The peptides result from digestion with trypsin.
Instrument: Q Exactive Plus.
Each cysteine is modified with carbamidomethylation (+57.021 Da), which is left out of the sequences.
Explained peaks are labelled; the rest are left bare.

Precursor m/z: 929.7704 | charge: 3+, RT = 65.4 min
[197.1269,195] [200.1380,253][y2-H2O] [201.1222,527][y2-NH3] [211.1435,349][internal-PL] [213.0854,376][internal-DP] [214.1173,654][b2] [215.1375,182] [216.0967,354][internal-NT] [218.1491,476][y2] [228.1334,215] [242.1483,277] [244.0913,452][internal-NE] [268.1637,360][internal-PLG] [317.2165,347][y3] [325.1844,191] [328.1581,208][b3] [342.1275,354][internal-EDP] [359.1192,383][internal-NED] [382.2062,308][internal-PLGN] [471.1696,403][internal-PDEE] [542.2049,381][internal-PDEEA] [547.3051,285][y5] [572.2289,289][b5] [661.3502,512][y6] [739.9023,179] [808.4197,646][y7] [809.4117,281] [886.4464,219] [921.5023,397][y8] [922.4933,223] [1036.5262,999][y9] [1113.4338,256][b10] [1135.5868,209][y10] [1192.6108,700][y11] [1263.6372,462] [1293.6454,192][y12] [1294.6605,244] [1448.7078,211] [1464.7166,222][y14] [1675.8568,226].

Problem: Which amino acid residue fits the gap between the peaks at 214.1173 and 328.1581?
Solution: With a residue mass of 114.0429, asparagine (N) matches the gap of 114.0408.

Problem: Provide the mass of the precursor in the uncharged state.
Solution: 2786.289 Da = 3 × (m/z − 1.00728).

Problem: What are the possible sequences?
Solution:
- NVNEDPDEEAPLGNTGVDLFNTEVAK | almost certain, 99%

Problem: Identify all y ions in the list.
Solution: y2, y3, y5, y6, y7, y8, y9, y10, y11, y12 and y14.

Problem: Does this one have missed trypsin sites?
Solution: No, none.

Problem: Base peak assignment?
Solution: That's y9 at m/z 1036.5262, in other words the last 9 residues (DLFNTEVAK), charge 1+.